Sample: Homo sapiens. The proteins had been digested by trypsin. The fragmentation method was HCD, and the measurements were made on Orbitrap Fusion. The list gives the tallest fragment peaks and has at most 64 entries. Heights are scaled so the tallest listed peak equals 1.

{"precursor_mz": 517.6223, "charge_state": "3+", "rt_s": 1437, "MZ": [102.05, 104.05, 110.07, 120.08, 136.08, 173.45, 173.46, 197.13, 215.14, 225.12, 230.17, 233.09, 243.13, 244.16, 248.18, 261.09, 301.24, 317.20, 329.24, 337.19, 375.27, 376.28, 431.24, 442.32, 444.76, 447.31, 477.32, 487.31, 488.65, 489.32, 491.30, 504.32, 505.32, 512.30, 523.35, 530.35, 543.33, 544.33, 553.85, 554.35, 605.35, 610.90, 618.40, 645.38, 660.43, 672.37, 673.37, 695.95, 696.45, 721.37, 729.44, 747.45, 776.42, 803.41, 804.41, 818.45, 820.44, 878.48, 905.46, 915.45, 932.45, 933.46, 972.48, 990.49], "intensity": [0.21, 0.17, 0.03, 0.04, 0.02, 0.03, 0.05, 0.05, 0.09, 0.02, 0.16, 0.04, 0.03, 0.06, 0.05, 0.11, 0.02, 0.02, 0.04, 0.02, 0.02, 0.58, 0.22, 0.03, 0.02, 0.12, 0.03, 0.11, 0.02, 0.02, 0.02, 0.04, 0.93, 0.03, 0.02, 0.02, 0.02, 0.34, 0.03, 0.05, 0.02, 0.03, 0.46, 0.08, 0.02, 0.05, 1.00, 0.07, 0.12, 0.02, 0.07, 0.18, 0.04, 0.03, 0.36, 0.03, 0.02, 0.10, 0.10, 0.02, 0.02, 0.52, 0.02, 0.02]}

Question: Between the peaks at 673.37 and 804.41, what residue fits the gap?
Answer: gap=131.04; residue=methionine (M); residue mass=131.04

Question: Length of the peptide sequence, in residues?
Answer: Peptide length = 9 residues.

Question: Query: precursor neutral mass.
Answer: Using (m/z − 1.00728) × 3, the mass is 1549.845 Da.

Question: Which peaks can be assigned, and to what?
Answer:
102.05,imm. E
104.05,imm. M
215.14,internal-LE-CO
225.12,internal-LE-H2O
230.17,whole tag
233.09,internal-EM-CO
243.13,internal-LE
244.16,y2-H2O 2+
261.09,internal-EM
317.20,b1
376.28,y1
431.24,b2
487.31,y2-H2O
505.32,y2
544.33,b3
618.40,y3
645.38,a4
673.37,b4
729.44,y4-H2O
747.45,y4
776.42,a5
804.41,b5
878.48,y5
905.46,a6
915.45,b6-H2O
933.46,b6

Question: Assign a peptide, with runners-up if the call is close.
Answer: [+229.1629]-SNLEMEIEK[+229.1629]
Match probability: 0.99
Could also be: n/a

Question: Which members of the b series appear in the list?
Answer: b1, b2, b3, b4, b5 and b6.

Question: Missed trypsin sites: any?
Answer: No site was missed.

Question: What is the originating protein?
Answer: CD2-associated protein (CD2AP, Q9Y5K6), residues 623 to 631.